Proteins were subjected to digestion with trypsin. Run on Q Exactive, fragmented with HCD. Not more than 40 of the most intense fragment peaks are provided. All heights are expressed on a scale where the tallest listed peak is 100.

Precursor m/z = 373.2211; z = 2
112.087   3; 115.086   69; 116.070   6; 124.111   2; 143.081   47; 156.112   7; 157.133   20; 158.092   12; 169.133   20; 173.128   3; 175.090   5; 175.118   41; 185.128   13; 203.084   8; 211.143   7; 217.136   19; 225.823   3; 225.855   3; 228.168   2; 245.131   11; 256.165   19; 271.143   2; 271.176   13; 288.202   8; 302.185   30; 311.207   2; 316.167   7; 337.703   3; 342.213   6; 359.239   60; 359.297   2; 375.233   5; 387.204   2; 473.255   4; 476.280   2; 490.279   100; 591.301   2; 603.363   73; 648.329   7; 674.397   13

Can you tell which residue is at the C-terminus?
R, arginine.

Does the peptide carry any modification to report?
No, nothing to report.

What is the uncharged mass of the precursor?
The expression (m/z − 1.00728) × 2 evaluates to 744.428 Da.

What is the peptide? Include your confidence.
AALMALR
Confidence: almost certain, 99%
Alternative assignments: nothing close

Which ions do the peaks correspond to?
y4: 490.28
y5: 603.36
a2: 115.09
y3: 359.24
b2: 143.08
y1: 175.12
y5++: 302.19
internal-AL-CO: 157.13
internal-LM-CO: 217.14
b3: 256.17
y6: 674.40
internal-AL: 185.13
y2-NH3: 271.18
y1-NH3: 158.09
internal-LM: 245.13
internal-MA: 203.08
y2: 288.20
internal-ALM: 316.17
y3-NH3: 342.21
internal-MA-CO: 175.09
y4-NH3: 473.26
y6++: 337.70
imm(R-NH3): 112.09
b4: 387.20
a3: 228.17